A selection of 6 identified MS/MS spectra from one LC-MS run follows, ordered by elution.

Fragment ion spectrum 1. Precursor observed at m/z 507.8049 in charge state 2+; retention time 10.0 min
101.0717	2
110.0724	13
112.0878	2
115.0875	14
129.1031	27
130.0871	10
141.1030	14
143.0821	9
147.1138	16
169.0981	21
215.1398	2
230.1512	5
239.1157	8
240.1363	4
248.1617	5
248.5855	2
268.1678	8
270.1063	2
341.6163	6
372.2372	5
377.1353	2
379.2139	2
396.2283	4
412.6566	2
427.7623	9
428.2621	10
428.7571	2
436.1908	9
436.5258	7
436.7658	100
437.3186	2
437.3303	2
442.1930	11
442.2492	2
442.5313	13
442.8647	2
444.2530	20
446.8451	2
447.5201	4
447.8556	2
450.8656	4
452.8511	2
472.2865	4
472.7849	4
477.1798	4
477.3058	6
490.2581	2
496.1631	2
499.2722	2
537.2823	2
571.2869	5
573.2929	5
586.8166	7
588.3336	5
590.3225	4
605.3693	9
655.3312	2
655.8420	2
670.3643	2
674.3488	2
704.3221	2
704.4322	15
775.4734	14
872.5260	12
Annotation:
y1 +K 147.1138
y2 +T 248.1617
y4 +TK 477.3058
y5 +Q 605.3693
y6 +V 704.4322
y7 +A 775.4734
y8 +P 872.5260
y8^2 436.7658
y9^2 +A 472.2865
b2 +AA 143.0821
b3 +P 240.1363
y1-18 129.1031
y1-17 130.0871
y2-18 230.1512
y5-17 588.3336
y8-18^2 427.7623
a2 115.0875
int. AP-28 141.1030
int. AP 169.0981
int. PAV 268.1678
int. PAVQ 396.2283
immonium Q 101.0717
y9^2+i 472.7849
Possible identities:
* AAPAVQTKTK, probability 99%
PTMs: none
Protein: Trifunctional enzyme subunit beta, mitochondrial (HADHB, P55084)
Location: 34-43
Precursor neutral mass: 1013.595 Da
Order taken from the database: T7-K8

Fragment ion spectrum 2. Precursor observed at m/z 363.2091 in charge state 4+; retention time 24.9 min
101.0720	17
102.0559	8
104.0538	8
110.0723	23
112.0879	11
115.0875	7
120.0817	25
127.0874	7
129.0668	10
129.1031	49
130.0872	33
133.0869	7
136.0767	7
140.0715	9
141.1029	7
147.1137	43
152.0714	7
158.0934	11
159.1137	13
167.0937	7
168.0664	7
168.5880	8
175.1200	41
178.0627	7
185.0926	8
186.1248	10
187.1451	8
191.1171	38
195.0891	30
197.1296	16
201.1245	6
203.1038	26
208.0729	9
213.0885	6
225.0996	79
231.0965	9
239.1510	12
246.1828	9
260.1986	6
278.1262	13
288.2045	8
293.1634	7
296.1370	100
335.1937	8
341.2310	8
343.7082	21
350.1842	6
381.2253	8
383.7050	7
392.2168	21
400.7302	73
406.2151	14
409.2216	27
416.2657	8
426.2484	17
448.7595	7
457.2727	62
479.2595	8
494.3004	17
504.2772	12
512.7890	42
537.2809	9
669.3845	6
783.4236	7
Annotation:
y1 +R 175.1200
y2 +I 288.2045
y3 +Q 416.2657
y5^2 +NR 343.7082
y6^2 +N 400.7302
y7^2 +L 457.2727
b2 +SH 225.0996
b3 +A 296.1370
b4 +L 409.2216
b5 +Q 537.2809
y1-17 158.0934
y5-17 669.3845
y5-17^2 335.1937
y6-17 783.4236
y6-17^2 392.2168
y7-17^2 448.7595
y8-17^2 512.7890
b3-18 278.1262
a4 381.2253
immonium Q 101.0720
immonium H 110.0723
immonium R-17 112.0879
Possible identities:
* SHALQLNNRQIR, probability 99%
PTMs: none
Precursor neutral mass: 1448.807 Da
Order taken from the database: S1-H2, N8-R9

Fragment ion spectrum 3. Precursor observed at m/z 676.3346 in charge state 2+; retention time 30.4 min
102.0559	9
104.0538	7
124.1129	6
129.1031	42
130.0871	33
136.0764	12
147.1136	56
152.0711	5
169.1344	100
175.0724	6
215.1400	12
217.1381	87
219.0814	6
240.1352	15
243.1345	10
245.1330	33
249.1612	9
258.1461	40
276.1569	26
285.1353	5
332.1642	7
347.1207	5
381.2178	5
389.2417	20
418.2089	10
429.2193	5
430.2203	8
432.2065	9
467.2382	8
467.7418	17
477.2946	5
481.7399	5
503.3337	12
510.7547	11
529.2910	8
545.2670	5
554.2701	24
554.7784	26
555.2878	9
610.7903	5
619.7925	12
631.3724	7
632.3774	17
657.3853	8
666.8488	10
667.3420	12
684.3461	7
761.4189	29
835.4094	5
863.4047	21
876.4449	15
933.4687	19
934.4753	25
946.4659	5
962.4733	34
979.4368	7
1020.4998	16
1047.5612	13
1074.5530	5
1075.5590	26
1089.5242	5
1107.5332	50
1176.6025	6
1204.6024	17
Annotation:
y1 +K 147.1136
y4 +SLR 503.3337
y5 +E 632.3774
y6 +E 761.4189
y7 +N(+0.98) 876.4449
y8 +G 933.4687
y8^2 467.2382
y9 +S 1020.4998
y9^2 510.7547
y10 +S 1107.5332
y10^2 554.2701
y11^2 +M 619.7925
b2 +LM 245.1330
b3 +S 332.1642
y1-18 129.1031
y1-17 130.0871
y10-18 1089.5242
y10-18^2 545.2670
y11-18^2 610.7903
a2 217.1381
int. SS 175.0724
int. MS 219.0814
int. SSGN(+0.98) 347.1207
immonium E 102.0559
immonium M 104.0538
Possible identities:
* LMSSGN(+0.98)EESLRK, probability 99%
PTMs: deamidation on N6
Protein: Carnitine O-palmitoyltransferase 2, mitochondrial (CPT2, P23786)
Location: 306-317
Precursor neutral mass: 1350.655 Da
Order taken from the database: S9-R11

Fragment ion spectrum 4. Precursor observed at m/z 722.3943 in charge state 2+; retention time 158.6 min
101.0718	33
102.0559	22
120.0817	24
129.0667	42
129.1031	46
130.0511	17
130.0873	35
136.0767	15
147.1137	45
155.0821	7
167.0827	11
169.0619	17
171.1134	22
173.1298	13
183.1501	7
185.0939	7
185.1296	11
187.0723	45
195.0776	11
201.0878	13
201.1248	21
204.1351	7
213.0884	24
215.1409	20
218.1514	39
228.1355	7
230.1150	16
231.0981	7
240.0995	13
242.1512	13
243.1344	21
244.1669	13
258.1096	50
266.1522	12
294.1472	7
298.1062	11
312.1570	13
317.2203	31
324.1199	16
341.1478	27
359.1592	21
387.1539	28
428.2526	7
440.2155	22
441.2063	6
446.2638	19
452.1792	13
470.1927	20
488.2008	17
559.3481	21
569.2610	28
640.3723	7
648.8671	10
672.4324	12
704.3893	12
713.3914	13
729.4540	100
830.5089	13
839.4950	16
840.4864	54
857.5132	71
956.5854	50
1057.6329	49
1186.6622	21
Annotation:
y1 +K 147.1137
y2 +A 218.1514
y3 +V 317.2203
y4 +E 446.2638
y5 +L 559.3481
y6 +L 672.4324
y7 +G 729.4540
y8 +Q 857.5132
y9 +V 956.5854
y10 +T 1057.6329
b2 +Q(+0.98)G 187.0723
b3 +A 258.1096
b4 +E 387.1539
b5 +T 488.2008
y1-18 129.1031
y1-17 130.0873
y2-17 201.1248
y4-18 428.2526
y8-17 840.4864
y13-18^2 648.8671
b2-18 169.0619
b3-18 240.0995
b5-18 470.1927
b6-18 569.2610
a1 102.0559
a3 230.1150
a4 359.1592
precursor-18^2 713.3914
int. GA 129.0667
int. GL 171.1134
int. AE 201.0878
int. ET-18 213.0884
int. LE-28 215.1409
int. VQ 228.1355
int. ET 231.0981
int. LE 243.1344
immonium Q 101.0718
Possible identities:
* Q(+0.98)GAETVQGLLEVAK, probability 99%
PTMs: deamidation on Q1
Protein: Nucleoside diphosphate phosphatase ENTPD5 (ENTPD5, O75356)
Location: 99-112
Precursor neutral mass: 1442.774 Da
Order taken from the database: Q1-G2

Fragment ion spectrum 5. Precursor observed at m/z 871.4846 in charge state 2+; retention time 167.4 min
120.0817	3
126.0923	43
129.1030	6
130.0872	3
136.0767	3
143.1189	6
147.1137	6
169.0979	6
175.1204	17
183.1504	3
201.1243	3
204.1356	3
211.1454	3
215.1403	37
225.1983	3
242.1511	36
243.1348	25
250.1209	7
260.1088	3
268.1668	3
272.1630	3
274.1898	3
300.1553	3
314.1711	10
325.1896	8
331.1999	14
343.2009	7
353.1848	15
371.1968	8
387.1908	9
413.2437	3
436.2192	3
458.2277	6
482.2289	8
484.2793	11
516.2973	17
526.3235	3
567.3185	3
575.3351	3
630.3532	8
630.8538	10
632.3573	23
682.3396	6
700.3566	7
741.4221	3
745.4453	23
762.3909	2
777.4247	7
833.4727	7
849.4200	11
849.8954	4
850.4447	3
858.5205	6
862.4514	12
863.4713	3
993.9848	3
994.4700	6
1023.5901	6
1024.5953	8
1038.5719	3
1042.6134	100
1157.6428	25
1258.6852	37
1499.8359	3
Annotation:
y1 +R 175.1204
y2 +V 274.1898
y5 +GMI 575.3351
y6 +G 632.3573
y7 +L 745.4453
y8 +I 858.5205
y10 +PS 1042.6134
y11 +D 1157.6428
y12 +T 1258.6852
y14 +AK(+42.01) 1499.8359
b2 +LE 243.1348
b3 +A 314.1711
b4 +K(+42.01) 484.2793
b6 +TD 700.3566
y10-18 1024.5953
y14-18^2 741.4221
b5-18 567.3185
b6-18 682.3396
a2 215.1403
int. SI 201.1243
int. AK(+42.01) 242.1511
int. K(+42.01)T 272.1630
int. AK(+42.01)T-18 325.1896
int. AK(+42.01)T 343.2009
int. EAK(+42.01)-18 353.1848
int. EAK(+42.01) 371.1968
int. K(+42.01)TD 387.1908
int. AK(+42.01)TD 458.2277
immonium K(ac)-17 126.0923
immonium K(ac) 143.1189
Possible identities:
* LEAK(+42.01)TDPSILGGMIVR, probability 98%
PTMs: acetylation on K4
Protein: ATP synthase peripheral stalk subunit OSCP, mitochondrial (ATP5PO, P48047)
Location: 173-188
Precursor neutral mass: 1740.955 Da
Order taken from the database: L1-E2, P7-S8, G12-I14

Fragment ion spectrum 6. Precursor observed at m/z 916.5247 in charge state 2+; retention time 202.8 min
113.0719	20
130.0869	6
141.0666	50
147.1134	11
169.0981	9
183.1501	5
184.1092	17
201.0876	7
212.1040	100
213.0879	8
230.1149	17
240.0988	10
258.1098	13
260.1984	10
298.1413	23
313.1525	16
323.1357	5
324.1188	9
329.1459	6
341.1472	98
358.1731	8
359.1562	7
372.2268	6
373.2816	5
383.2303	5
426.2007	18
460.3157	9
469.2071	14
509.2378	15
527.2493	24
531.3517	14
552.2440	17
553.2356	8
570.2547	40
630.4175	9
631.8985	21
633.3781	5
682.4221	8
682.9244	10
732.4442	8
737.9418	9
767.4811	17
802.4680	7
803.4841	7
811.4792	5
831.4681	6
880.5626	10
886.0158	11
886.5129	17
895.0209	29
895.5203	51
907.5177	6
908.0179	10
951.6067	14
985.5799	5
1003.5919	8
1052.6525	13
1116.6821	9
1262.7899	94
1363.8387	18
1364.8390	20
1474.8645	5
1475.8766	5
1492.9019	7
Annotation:
y1 +K 147.1134
y2 +I 260.1984
y3 +L 373.2816
y4 +S 460.3157
y5 +A 531.3517
y6 +V 630.4175
y7 +H 767.4811
y8 +L 880.5626
y9 +A 951.6067
y10 +T 1052.6525
y12 +PL 1262.7899
y12^2 631.8985
y13 +T 1363.8387
y13^2 682.4221
b1 +(+43.01)-P 141.0666
b2 +A 212.1040
b3 +E 341.1472
b4 +Q 469.2071
b5 +T 570.2547
y1-17 130.0869
y14-17 1474.8645
y14-17^2 737.9418
y15-17^2 802.4680
b3-18 323.1357
b5-18 552.2440
a1 113.0719
a2 184.1092
a3 313.1525
precursor-18^2 907.5177
int. AE 201.0876
int. QT 230.1149
int. EQ-18 240.0988
int. EQ 258.1098
int. AEQ 329.1459
int. EQT 359.1562
int. PLTA 383.2303
int. PLTALH 633.3781
y13^2+i 682.9244
precursor-18^2+i 908.0179
y13+i 1364.8390
y14-17+i 1475.8766
Possible identities:
* (+43.01)-PAEQTPLTALHVASLIK, probability 99%
PTMs: carbamylation on the N-terminus
Protein: Aldehyde dehydrogenase 1A1 (ALDH1A1, P00352)
Location: 194-210
Precursor neutral mass: 1831.035 Da
Order taken from the database: P6-L7

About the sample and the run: The sample analysed here came from Homo sapiens. Conditions of this sample: method: Q Exactive, LC-MS/MS. Digestion enzyme: trypsin. Ion dissociation was performed by HCD.